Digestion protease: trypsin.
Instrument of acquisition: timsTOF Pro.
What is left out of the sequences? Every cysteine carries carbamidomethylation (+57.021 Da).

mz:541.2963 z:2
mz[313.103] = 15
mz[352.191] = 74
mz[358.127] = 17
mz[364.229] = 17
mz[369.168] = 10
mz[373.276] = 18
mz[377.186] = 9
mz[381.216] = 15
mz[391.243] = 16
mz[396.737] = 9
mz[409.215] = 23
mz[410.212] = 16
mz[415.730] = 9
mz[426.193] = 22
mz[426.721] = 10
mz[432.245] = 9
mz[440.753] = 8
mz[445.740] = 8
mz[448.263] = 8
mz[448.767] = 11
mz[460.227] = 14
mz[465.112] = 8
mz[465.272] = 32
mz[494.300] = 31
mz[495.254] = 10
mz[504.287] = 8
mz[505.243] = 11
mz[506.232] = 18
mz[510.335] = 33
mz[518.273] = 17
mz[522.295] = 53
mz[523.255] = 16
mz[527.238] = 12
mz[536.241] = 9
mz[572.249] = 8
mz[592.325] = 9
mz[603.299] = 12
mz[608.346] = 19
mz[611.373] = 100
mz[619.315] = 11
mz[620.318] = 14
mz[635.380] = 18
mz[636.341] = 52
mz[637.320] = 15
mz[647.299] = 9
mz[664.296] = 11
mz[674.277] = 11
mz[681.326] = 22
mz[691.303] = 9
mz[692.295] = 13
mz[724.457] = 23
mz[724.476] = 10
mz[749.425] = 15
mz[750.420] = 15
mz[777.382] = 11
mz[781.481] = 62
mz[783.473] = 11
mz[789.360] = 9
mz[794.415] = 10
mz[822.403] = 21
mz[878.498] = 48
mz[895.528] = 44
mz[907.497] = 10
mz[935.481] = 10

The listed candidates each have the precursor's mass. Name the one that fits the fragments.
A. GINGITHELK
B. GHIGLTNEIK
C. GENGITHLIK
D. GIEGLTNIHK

Best fit: C

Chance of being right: 99%
Peak assignments: y3 at 373.276, y4 at 510.335, y5 at 611.373, y6 at 724.476, y7 at 781.481, y7²⁺ at 391.243, y8 at 895.528, y8²⁺ at 448.263, b4 at 358.127, b6 at 572.249, b8 at 822.403, b9 at 935.481, y8-NH3 at 878.498, y9-NH3²⁺ at 504.287, b7-H2O at 691.303, b7-NH3 at 692.295, int(ITH) at 352.191, int(HLI) at 364.229, int(GITH) at 409.215, int(ITHL) at 465.272